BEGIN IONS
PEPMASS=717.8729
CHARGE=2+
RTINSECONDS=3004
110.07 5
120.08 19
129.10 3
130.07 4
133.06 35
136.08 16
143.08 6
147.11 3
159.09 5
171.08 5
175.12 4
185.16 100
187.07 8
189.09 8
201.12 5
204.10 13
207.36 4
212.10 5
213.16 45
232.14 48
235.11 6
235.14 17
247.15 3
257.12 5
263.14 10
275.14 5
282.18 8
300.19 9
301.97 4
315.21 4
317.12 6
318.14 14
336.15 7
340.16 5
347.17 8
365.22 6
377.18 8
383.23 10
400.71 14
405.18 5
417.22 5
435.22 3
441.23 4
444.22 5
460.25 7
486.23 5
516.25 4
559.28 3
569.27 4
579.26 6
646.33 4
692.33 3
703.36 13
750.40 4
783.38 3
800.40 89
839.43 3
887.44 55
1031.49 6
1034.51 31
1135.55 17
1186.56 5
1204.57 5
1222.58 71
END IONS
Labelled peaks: 175.12 [y1 +R] | 232.14 [y2 +G] | 347.17 [y3 +D] | 460.25 [y4 +L] | 646.33 [y5 +W] | 703.36 [y6 +G] | 800.40 [y7 +P] | 400.71 [y7^2+] | 887.44 [y8 +S] | 444.22 [y8^2+] | 1034.51 [y9 +F] | 1135.55 [y10 +T] | 1222.58 [y11 +S] | 213.16 [b2 +VI] | 300.19 [b3 +S] | 783.38 [y7-NH3] | 559.28 [y10-H2O^2+] | 1204.57 [y11-H2O] | 282.18 [b3-H2O] | 383.23 [b4-H2O] | 185.16 [a2] | 171.08 [internal-ST-H2O] | 189.09 [internal-ST] | 201.12 [internal-IS] | 235.11 [internal-FS] | 318.14 [internal-STF-H2O] | 336.15 [internal-STF] | 569.27 [internal-PGWLD] | 120.08 [immonium F] | 159.09 [immonium W]
Candidates, best first:
1. VISTFSPGWLDGR (65%)
2. VISTFSPGWIDGR (30%)
The sequence fits with Ile and with Leu.

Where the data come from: Proteins were cut into peptides with trypsin. Tandem mass spectra were obtained on Q Exactive by means of HCD fragmentation.